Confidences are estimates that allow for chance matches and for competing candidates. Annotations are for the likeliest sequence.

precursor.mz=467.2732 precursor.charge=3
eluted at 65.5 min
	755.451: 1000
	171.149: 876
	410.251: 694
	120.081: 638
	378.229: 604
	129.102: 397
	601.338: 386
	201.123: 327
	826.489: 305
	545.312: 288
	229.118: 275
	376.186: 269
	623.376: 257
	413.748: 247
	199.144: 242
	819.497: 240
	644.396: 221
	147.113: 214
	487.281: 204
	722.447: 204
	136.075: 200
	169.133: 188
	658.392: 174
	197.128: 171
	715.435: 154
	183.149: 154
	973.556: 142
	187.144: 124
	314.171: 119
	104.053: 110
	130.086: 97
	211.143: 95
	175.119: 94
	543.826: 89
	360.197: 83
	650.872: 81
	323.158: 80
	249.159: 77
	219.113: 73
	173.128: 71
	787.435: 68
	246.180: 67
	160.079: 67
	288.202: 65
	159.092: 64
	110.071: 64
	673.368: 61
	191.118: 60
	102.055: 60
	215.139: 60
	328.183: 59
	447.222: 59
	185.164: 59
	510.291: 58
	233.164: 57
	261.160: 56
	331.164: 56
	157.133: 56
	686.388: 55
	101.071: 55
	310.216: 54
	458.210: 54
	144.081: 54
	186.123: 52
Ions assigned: y1 +R (175.12), y3 +GQ (360.20), y5 +GK (545.31), y6 +I (658.39), y7 +P (755.45), y7++ (378.23), y8 +A (826.49), y8++ (413.75), y9 +F (973.56), y9++ (487.28), y10++ +L (543.83), y11++ +D (601.34), y12++ +V (650.87), b2 +VV (199.14), b3 +D (314.17), a2 (171.15), internal GK (186.12), internal FA-CO (191.12), internal DL-CO (201.12), internal FA (219.11), internal DL (229.12), internal LF-CO (233.16), internal LF (261.16), internal VDL (328.18), internal DLF (376.19), internal DLFA (447.22), imm Q (101.07), imm F (120.08)
Proposed peptides:
1. VVDLFAPIGKGQR (prob. 99%)
Mass error: -0.4 ppm | Intensity explained: 59% | Precursor neutral mass: 1398.798 Da | Residues whose order the peaks leave open: G9-K10, G11-Q12
Probably co-isolated: IPVIVTYK (2+), giving y1 (147.11), b2 (211.14), y4 (510.29), y5 (623.38), y6 (722.45), y7 (819.50)

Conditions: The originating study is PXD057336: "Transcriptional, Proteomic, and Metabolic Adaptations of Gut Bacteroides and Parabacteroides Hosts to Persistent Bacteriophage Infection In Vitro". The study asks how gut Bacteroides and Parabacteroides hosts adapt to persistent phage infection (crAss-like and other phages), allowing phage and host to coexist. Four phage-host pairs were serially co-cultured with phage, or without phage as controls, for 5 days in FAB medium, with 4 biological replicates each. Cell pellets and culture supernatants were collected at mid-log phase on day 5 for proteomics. Cleavage enzyme: trypsin. Instrument and fragmentation method: Orbitrap Exploris 480, HCD.